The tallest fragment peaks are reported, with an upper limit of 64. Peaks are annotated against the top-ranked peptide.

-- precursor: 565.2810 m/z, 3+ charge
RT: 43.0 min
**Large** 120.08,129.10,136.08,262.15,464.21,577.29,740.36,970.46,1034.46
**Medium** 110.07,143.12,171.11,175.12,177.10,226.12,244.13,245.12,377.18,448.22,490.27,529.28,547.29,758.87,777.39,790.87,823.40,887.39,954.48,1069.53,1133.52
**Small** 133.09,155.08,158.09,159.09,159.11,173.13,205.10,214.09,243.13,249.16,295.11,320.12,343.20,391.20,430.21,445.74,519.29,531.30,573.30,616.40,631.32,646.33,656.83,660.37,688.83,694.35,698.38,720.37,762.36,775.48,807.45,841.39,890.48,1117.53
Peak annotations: 175.12 -> y1+, 262.15 -> y2+, 377.18 -> y3+, 464.21 -> y4+, 577.29 -> y5+, 740.36 -> y6+, 887.39 -> y7+, 1034.46 -> y8+, 1133.52 -> y9+, 631.32 -> y10++, 688.83 -> y11++, 762.36 -> y12++, 790.87 -> y13++, 171.11 -> b2+, 660.37 -> b6+, 807.45 -> b7+, 954.48 -> b8+, 1117.53 -> b9+, 158.09 -> y1-NH3+, 245.12 -> y2-NH3+, 823.40 -> y7-CH4SO+, 970.46 -> y8-CH4SO+, 1069.53 -> y9-CH4SO+, 656.83 -> y11-CH4SO++, 758.87 -> y13-CH4SO++, 890.48 -> b8-CH4SO+, 143.12 -> a2+, 177.10 -> int. GF-CO, 205.10 -> int. GF, 244.13 -> int. DK, 295.11 -> int. FM(ox), 320.12 -> int. GFD, 343.20 -> int. DKV, 391.20 -> int. FDK, 448.22 -> int. GFDK, 490.27 -> int. FDKV, 120.08 -> imm F, 136.08 -> imm Y
Matches:
1. LGFDKVFM(ox)YLSDSR 0.99
Precursor error: +1.8 ppm
Explained intensity: 75%
Precursor neutral mass: 1692.821 Da
Stretches of unproven order: none

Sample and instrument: Species sampled: Homo sapiens. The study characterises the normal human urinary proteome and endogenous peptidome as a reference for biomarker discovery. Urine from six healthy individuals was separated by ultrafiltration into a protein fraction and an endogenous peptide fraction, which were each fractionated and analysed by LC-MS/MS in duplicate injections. The sample: material: urine; clinical group: healthy; extract: protein fraction (ultrafiltration retentate, digested); fraction: fraction 6; method: LC-MS/MS, Q Exactive. The experiment used HCD for fragmentation.